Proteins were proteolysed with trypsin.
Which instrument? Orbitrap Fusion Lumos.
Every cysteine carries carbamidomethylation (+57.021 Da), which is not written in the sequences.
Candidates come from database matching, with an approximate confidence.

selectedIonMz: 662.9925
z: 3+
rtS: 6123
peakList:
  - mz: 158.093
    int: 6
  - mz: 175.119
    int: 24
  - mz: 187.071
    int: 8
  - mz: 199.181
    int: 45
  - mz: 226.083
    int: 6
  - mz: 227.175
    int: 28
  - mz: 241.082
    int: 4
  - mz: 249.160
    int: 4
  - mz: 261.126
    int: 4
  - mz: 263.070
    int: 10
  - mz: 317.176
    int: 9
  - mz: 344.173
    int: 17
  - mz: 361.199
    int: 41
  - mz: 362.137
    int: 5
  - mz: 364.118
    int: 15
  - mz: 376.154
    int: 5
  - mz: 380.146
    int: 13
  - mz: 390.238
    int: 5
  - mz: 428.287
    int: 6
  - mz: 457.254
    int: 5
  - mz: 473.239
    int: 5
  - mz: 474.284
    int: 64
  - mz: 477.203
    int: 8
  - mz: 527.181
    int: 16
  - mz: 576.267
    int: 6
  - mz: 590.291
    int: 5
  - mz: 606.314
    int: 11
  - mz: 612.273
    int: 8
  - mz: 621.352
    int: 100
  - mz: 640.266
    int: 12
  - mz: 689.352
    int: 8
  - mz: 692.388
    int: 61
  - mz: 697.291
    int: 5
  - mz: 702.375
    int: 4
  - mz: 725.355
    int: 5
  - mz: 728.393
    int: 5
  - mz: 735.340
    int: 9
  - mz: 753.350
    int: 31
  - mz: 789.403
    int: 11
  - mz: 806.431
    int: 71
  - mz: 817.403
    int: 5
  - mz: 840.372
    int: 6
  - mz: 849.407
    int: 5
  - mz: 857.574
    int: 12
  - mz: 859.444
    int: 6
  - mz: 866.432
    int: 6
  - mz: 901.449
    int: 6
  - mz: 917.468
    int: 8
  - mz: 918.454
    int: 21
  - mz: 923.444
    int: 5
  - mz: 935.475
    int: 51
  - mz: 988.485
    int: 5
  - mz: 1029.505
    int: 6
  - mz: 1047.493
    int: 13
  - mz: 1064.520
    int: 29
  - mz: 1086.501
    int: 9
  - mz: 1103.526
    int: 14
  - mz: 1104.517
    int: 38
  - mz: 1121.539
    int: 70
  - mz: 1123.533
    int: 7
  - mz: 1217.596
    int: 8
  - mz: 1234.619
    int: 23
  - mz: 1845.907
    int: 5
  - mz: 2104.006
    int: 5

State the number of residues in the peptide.
Residue count: 16.

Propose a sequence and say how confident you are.
ILYTDM[Oxidation]LGEENAFLWR
Probability correct: 0.99
Also possible: none

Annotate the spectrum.
175.12,y1
361.20,y2
474.28,y3
621.35,y4
692.39,y5
806.43,y6
935.48,y7
1064.52,y8
1121.54,y9
1234.62,y10
227.18,b2
390.24,b3
606.31,b5
753.35,b6
866.43,b7
158.09,y1-NH3
344.17,y2-NH3
457.25,y3-NH3
789.40,y6-NH3
917.47,y7-H2O
918.45,y7-NH3
1047.49,y8-NH3
1103.53,y9-H2O
1104.52,y9-NH3
1217.60,y10-NH3
689.35,b6-CH4SO
735.34,b6-H2O
199.18,a2
725.36,a6
187.07,internal GE
261.13,internal M[Oxidation]L
263.07,internal DM[Oxidation]
362.14,internal YTD-H2O
364.12,internal TDM[Oxidation]
376.15,internal DM[Oxidation]L
380.15,internal YTD
477.20,internal TDM[Oxidation]L
527.18,internal YTDM[Oxidation]

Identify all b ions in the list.
b2, b3, b5, b6 and b7.

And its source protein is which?
Phosphate carrier protein, mitochondrial (g.14642, A0A1B6FKJ6, Cuerna arida), residues 138 to 153.